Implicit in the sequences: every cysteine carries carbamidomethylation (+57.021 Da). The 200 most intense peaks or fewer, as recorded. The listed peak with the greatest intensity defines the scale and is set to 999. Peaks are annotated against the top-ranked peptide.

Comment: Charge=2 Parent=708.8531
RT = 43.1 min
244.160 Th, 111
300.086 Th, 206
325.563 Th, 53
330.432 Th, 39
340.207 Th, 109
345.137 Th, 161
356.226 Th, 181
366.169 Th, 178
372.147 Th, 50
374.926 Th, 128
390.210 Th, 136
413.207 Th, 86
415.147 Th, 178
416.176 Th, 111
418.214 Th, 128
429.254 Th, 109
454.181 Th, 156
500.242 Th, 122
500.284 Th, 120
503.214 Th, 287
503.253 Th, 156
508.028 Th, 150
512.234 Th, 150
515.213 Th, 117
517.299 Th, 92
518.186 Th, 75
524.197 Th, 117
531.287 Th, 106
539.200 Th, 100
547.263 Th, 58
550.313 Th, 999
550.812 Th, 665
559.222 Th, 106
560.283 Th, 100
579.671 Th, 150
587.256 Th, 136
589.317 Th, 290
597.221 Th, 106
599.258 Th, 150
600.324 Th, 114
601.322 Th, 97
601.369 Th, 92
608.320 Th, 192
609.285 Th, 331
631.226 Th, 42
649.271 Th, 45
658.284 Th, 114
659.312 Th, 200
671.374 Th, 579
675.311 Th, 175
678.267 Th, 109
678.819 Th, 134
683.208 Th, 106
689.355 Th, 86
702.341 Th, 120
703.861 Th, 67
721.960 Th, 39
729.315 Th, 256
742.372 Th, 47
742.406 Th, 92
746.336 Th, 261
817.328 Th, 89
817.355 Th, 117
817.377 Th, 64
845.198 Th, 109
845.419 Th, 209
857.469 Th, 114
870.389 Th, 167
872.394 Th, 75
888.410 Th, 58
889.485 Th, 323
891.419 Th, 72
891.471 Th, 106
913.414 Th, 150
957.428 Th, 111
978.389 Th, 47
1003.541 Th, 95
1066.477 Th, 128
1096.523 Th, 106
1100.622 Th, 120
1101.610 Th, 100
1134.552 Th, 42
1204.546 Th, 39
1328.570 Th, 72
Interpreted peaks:
* 671.374 = y7
* 742.406 = y8
* 889.485 = y9
* 550.313 = y11++
* 415.147 = b4
* 675.311 = b6
* 746.336 = b7
* 817.377 = b8
* 888.410 = b9
* 300.086 = b3-H2O
* 870.389 = b9-H2O
* 413.207 = internal SDPI
* 429.254 = internal PIFA
* 500.284 = internal PIFAA
* 550.812 = y11++ iso1
Leading candidate: DSDPIFAAAGLDPK
Posterior probability: 0.99
Modifications: none
Formula: C63H97N15O22
Calculated mass: 1415.6933 Da
Error: -1.1 ppm
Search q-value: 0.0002
Organism: Caulobacter vibrioides
Measured neutral mass: 1415.692 Da
Order not shown by the fragments: D1-D3, G10-K14

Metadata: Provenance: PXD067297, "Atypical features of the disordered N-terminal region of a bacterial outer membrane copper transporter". Sample species: Caulobacter vibrioides NA1000. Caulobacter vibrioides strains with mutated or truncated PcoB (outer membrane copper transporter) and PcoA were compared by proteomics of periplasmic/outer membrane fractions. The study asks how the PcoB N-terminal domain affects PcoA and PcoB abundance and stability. For digestion, trypsin was used. Mass spectrometer used: timsTOF Pro.